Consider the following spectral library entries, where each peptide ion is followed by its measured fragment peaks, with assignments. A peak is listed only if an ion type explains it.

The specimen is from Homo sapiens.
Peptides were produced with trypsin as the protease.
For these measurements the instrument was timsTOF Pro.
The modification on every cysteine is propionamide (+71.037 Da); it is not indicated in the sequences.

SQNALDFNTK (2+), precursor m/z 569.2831
313.112:6.48 (b3-NH3)
330.141:8.29 (b3)
401.180:10.17 (b4)
492.245:5.87 (y4-NH3)
509.279:13.75 (y4)
624.303:100.00 (y5)
719.383:8.47 (y6-H2O)
737.384:53.52 (y6)
776.356:12.65 (b7)
808.426:21.85 (y7)
905.438:14.65 (y8-NH3)
922.460:94.14 (y8)
1033.493:8.23 (y9-NH3)
Probability: 99%

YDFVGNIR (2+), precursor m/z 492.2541
251.107:4.15 (a2)
271.177:5.24 (y2-NH3)
279.099:12.62 (b2)
288.207:5.26 (y2)
385.224:5.21 (y3-NH3)
402.246:3.71 (y3)
418.211:3.24 (internal FVGN)
442.242:8.75 (y4-NH3)
459.269:85.35 (y4)
541.313:6.19 (y5-NH3)
558.338:71.97 (y5)
688.381:3.59 (y6-NH3)
705.406:100.00 (y6)
820.432:93.21 (y7)
Probability: 99%

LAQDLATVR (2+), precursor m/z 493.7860
244.091:4.52 (internal QD)
274.186:5.00 (y2)
357.226:3.53 (y3-H2O)
375.234:21.51 (y3)
392.721:24.08 (y7-H2O^2)
411.185:4.18 (b4-NH3)
446.273:42.09 (y4)
484.775:4.46 (p-H2O^2)
559.357:52.54 (y5)
656.371:6.11 (y6-H2O)
674.386:100.00 (y6)
784.431:6.33 (y7-H2O)
785.417:48.19 (y7-NH3)
802.439:94.34 (y7)
856.449:12.15 (y8-NH3)
873.477:60.60 (y8)
Probability: 99%